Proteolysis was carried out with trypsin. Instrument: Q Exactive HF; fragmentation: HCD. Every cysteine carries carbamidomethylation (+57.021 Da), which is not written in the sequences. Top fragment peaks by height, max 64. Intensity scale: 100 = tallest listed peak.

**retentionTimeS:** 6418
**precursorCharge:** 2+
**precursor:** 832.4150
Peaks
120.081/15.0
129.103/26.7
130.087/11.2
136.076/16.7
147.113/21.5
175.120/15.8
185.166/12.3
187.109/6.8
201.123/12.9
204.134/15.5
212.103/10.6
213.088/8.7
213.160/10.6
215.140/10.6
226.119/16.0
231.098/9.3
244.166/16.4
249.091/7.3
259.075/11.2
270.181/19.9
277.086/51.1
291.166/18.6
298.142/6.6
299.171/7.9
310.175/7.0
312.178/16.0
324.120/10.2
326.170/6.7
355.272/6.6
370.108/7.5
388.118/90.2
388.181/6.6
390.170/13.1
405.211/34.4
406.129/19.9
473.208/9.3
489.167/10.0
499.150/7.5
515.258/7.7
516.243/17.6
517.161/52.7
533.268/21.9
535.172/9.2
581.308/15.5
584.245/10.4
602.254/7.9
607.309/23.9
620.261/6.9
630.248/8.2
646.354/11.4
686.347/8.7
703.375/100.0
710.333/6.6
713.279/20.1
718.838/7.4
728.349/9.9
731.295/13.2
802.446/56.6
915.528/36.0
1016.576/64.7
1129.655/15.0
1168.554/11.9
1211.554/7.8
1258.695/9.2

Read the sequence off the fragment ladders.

The precursor is at m/z 832.4150, its charge is 2+, and its neutral mass is 1662.815 Da.

y series from the C-terminal end, starting value H2O + H+ (19.018):
y1 147.113: +128.095 = K
y2 204.134: +57.021 = G
y3 291.166: +87.032 = S
y4 405.211: +114.045 = N
y5 533.268: +128.057 = Q
y6 646.354: +113.086 = L/I
y7 703.375: +57.021 = G
y8 802.446: +99.071 = V
y9 915.528: +113.082 = L/I
y10 1016.576: +101.048 = T
y11 1129.655: +113.079 = L/I
y12 1258.695: +129.040 = E
Remaining mass between the last y ion and MH+: 405.13 = residues left unassigned

b ions: N-terminus first, starting mass one proton (1.007):
b ion 406.129: +405.122 = residues left unassigned
b ion 535.172: +129.043 = E

Together the steps give (405.122 Da)ELTLVGLQNSGK, with each open stretch written as its mass. Leu and Ile weigh the same, so both are written L.

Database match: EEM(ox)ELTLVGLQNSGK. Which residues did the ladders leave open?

EEM(ox) weighs 405.121, for the gap of 405.122.
The whole peptide comes to 1662.813 Da, against 1662.815 measured.

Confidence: fairly high
Fragment ions: 703.375 = y7, 388.118 = b3-H2O, 1016.576 = y10, 802.446 = y8, 517.161 = b4-H2O, 277.086 = internal EM(ox), 915.528 = y9, 405.211 = y4, 129.103 = y1-H2O, 533.268 = y5, 147.113 = y1, 270.181 = internal LVG, 406.129 = b3, 291.166 = y3, 516.243 = y5-NH3, 204.134 = y2, 1129.655 = y11, 731.295 = b6-H2O, 390.170 = internal M(ox)EL, 185.166 = internal LV-CO, 646.354 = y6, 130.087 = y1-NH3, 259.075 = internal EM(ox)-H2O, 215.140 = internal LT, 213.160 = internal LV, 231.098 = a2, 535.172 = b4, 1258.695 = y12, 686.347 = y7-NH3, 630.248 = b5-H2O, 299.171 = internal GLQ, 515.258 = y5-H2O, 249.091 = internal EM(ox)-CO, 187.109 = y2-NH3, 388.181 = y4-NH3